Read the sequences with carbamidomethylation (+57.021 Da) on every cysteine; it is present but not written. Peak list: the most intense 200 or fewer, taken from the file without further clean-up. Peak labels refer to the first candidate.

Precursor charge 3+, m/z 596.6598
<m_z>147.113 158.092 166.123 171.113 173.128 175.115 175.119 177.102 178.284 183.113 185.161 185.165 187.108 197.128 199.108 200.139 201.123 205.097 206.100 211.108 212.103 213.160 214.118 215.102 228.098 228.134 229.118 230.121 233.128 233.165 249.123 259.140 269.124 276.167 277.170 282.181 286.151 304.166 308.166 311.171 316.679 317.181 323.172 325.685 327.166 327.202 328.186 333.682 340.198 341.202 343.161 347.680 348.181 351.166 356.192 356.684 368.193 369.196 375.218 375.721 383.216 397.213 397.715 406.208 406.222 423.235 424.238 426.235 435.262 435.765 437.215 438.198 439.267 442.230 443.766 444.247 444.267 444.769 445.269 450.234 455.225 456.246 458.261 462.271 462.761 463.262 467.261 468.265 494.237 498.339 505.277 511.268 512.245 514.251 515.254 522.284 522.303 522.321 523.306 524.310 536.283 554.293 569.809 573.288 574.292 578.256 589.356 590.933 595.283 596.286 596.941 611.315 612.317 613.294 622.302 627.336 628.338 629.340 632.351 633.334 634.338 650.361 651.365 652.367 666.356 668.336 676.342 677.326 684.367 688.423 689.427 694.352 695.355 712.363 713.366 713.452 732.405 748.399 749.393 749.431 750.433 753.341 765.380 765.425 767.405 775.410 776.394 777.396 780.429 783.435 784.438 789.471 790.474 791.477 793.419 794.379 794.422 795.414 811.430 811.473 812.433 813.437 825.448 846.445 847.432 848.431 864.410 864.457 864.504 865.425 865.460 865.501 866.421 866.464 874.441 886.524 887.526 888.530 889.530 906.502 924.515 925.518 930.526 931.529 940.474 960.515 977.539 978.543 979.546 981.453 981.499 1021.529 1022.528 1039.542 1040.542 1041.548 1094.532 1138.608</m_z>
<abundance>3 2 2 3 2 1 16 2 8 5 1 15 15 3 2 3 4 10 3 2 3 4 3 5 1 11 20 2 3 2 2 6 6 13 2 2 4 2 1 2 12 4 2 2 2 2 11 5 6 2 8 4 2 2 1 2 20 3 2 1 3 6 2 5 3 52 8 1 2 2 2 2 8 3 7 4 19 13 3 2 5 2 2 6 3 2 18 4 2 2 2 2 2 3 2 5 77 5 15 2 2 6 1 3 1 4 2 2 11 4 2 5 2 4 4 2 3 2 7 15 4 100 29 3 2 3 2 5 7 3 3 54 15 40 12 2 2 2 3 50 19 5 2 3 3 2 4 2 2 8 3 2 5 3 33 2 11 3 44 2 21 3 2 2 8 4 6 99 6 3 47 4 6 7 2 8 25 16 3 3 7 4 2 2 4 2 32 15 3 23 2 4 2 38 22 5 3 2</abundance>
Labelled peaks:
y1-NH3 158.092
int(TV-CO) 173.128
y1 175.119
int(TV-H2O) 183.113
int(VI-CO) 185.165
int(VS) 187.108
b2 197.128
int(VQ-CO) 200.139
int(TV) 201.123
int(PN) 212.103
int(VI) 213.160
int(DV) 215.102
int(VQ) 228.134
int(ID) 229.118
int(ID) isotope 230.121
int(FT) 249.123
y2-NH3 259.140
int(PNG) 269.124
y2 276.167
y2 isotope 277.170
b3 311.171
y5-H2O++ 316.679
y5-H2O++ isotope 317.181
y5++ 325.685
int(VQV) 327.202
int(VID) 328.186
a4 340.198
a4 isotope 341.202
int(DVQ) 343.161
b4-NH3 351.166
b4 368.193
b4 isotope 369.196
y6++ 375.218
y6++ isotope 375.721
y3-NH3 406.208
y3 423.235
y3 isotope 424.238
a5 439.267
int(DVQV) 442.230
b5-NH3 450.234
int(PNGVS) 455.225
int(IDVQ) 456.246
b5 467.261
b5 isotope 468.265
y4-NH3 505.277
int(PNGVSG) 512.245
y4 522.303
y4 isotope 523.306
y4 2nd isotope 524.310
b6-H2O 536.283
b6 554.293
b7 611.315
b7 isotope 612.317
y5-H2O 632.351
y5-NH3 633.334
y5-NH3 isotope 634.338
y5 650.361
y5 isotope 651.365
y5 2nd isotope 652.367
a8 684.367
b8-H2O 694.352
b8-H2O isotope 695.355
b8 712.363
b8 isotope 713.366
y6-NH3 732.405
y6 749.431
y6 isotope 750.433
a9 783.435
a9 isotope 784.438
b9-H2O 793.419
b9-H2O isotope 794.422
b9 811.430
b9 isotope 812.433
b9 2nd isotope 813.437
y7-H2O 846.445
y7-NH3 847.432
y7-NH3 isotope 848.431
y7 864.457
y7 isotope 865.460
y7 2nd isotope 866.464
b10-H2O 906.502
b10 924.515
b10 isotope 925.518
y8-NH3 960.515
y8 977.539
y8 isotope 978.543
y8 2nd isotope 979.546
b11-H2O 1021.529
b11-H2O isotope 1022.528
b11 1039.542
b11 isotope 1040.542
b11 2nd isotope 1041.548
b12 1138.608
Leading candidate: VPNGVSGTVIDVQVFTR
Assignment confidence: probable, 90%
Next best: PVNGVSGTVIDVQVFTR (unlikely, 5%)
Modifications: none | Molecular formula: C79H130N22O25 | Calculated monoisotopic mass: 1786.9577 Da | Precursor mass error: -0.1 ppm | Share of listed intensity explained: 75% | Protein match: DNA-directed RNA polymerase subunit beta (rpoB, P0A8V4) | Protein positions: 920-936 | Protein's organism: Escherichia coli | Stretches of unproven order: V1-P2

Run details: Origin (species): Escherichia coli. Sample conditions: run type: fraction series; strain: K12; material: affinity pull-down eluate from cell lysate; genotype: SPA-tagged nusG; treatment: anti-FLAG pull-down, bait NusG; extract: sulfo-SDA crosslinked tryptic peptides, peptide size exclusion fraction; fraction: SEC fraction 10. Enzyme: trypsin. MS/MS acquired on Orbitrap Fusion Lumos.